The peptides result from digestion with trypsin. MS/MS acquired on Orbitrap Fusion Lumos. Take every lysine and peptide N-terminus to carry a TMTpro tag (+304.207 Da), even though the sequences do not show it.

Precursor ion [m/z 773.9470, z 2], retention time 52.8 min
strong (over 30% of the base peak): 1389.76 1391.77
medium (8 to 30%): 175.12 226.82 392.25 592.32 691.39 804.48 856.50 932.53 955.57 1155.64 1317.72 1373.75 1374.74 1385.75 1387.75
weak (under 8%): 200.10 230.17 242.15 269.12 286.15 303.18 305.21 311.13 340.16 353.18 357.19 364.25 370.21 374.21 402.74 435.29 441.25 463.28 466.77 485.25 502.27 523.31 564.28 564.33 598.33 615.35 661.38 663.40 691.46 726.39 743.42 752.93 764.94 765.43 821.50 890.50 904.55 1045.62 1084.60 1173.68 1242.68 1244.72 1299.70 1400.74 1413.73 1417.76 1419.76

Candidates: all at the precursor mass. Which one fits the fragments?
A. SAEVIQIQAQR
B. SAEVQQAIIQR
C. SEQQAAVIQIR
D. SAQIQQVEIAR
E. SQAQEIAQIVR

The peptide is SAEVIQIQAQR (A).

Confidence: 99%
What each peak is: 175.12 y_1, 286.15 y_2-NH3, 303.18 y_2, 305.21 whole tag, 357.19 y_3-NH3, 364.25 a_1, 370.21 int(QIQ), 374.21 y_3, 392.25 b_1, 435.29 a_2, 441.25 int(QIQA), 463.28 b_2, 485.25 y_4-NH3, 502.27 y_4, 564.33 a_3, 592.32 b_3, 598.33 y_5-NH3, 615.35 y_5, 663.40 a_4, 691.39 b_4, 726.39 y_6-NH3, 743.42 y_6, 764.94 parent-H2O 2+, 765.43 parent-NH3 2+, 804.48 b_5, 856.50 y_7, 904.55 a_6, 932.53 b_6, 955.57 y_8, 1045.62 b_7, 1084.60 y_9, 1155.64 y_10, 1173.68 b_8, 1244.72 b_9